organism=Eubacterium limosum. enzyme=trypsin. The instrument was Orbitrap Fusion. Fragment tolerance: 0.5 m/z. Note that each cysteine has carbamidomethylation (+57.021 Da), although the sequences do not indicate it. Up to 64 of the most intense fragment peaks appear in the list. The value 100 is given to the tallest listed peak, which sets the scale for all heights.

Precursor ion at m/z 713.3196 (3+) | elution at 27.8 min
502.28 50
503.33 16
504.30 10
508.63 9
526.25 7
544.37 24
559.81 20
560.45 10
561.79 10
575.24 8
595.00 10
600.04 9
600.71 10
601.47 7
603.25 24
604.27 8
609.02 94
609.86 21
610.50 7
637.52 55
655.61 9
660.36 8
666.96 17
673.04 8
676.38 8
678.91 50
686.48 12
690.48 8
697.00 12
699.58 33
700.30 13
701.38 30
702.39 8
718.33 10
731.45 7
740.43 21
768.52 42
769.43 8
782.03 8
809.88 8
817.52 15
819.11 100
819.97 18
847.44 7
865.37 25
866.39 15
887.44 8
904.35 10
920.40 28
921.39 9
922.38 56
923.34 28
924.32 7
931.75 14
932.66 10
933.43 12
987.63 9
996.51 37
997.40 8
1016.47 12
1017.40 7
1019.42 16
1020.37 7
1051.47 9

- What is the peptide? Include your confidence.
  MYLHAEAAEAEGFDTPEEK
Assignment confidence: 0.99

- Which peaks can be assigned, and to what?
  819.11 b15 2+; 609.02 b11 2+; 922.38 y8; 637.52 b12 2+; 502.28 y4; 768.52 b14 2+; 996.51 b18 2+; 923.34 y8 M+1; 865.37 y7; 544.37 b10 2+; 603.25 y5; 503.33 y4 M+1; 866.39 y7 M+1; 700.30 y6-H2O; 1016.47 b9; 561.79 y10 2+; 904.35 y8-H2O; 718.33 y6; 508.63 b9 2+; 1051.47 y9; 604.27 y5 M+1; 887.44 b8; 847.44 y7-H2O; 526.25 y9 2+; 1017.40 b9 M+1

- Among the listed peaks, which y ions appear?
  y4, y5, y6, y7, y8, y9 and y10.

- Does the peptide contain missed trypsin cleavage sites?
  It has none.

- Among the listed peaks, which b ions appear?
  b8, b9, b10, b11, b12, b14, b15 and b18.